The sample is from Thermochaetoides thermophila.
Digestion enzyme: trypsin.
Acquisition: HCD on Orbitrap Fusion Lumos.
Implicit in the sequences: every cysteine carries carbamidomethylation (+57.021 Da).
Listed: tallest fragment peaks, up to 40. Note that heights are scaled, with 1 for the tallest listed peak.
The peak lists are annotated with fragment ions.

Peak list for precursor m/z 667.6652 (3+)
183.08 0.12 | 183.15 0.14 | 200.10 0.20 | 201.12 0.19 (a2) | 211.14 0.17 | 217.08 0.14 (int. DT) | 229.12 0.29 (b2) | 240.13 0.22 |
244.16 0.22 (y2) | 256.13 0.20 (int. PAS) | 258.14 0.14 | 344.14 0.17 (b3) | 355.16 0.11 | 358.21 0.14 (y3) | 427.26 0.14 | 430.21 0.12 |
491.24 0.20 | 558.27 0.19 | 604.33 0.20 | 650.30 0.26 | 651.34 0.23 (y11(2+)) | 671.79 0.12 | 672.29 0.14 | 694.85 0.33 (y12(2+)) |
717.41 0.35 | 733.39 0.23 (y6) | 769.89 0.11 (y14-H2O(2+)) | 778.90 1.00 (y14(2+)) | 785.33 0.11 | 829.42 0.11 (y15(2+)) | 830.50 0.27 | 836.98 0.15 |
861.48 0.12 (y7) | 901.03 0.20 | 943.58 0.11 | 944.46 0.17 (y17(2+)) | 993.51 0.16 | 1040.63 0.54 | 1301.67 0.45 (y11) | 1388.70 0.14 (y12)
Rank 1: IDDTPASPDDLKFLDNPK
Match confidence: 0.99
Other candidates: none
Modified residues: none
Calculated mass: 1999.9739 Da
Cleavages seen: 10 of 17
Source protein: Calnexin-like protein (CTHT_0053590, G0SBH4)
Observed mass: 1999.974 Da
Order taken from the database: P5-A6, P8-L11, F13-D15, P17-K18